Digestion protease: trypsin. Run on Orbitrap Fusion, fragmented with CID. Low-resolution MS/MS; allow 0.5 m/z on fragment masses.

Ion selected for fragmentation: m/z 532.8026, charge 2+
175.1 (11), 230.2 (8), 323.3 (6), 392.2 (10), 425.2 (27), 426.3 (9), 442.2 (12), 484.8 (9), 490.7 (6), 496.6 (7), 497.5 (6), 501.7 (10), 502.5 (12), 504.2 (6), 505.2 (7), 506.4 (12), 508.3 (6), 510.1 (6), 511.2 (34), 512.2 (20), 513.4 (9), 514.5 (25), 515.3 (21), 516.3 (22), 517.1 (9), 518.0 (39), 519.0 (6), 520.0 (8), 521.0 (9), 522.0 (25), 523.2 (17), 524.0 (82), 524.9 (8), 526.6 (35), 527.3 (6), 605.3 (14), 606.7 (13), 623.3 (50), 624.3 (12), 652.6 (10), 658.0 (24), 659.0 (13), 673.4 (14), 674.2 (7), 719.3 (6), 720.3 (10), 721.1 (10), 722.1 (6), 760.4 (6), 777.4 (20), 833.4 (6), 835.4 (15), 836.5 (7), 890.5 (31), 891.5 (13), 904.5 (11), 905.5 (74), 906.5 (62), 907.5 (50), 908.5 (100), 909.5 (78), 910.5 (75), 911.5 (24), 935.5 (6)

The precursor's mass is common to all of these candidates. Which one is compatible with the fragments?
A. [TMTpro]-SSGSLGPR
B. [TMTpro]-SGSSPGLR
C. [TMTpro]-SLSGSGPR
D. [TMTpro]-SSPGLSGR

Answer B: [TMTpro]-SGSSPGLR. Compare the matched b and y ions: 6 for A, 8 for B, 5 for C and 5 for D.

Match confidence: 0.95
What each peak is:
175.1 y1
442.2 y4
673.4 y7
392.2 b1
623.3 b4
720.3 b5
777.4 b6
890.5 b7
425.2 y4-17
605.3 b4-18
508.3 a3
524.0 prec-18^2+
426.3 y4-17 M+1
624.3 b4 M+1
674.2 y7 M+1
891.5 b7 M+1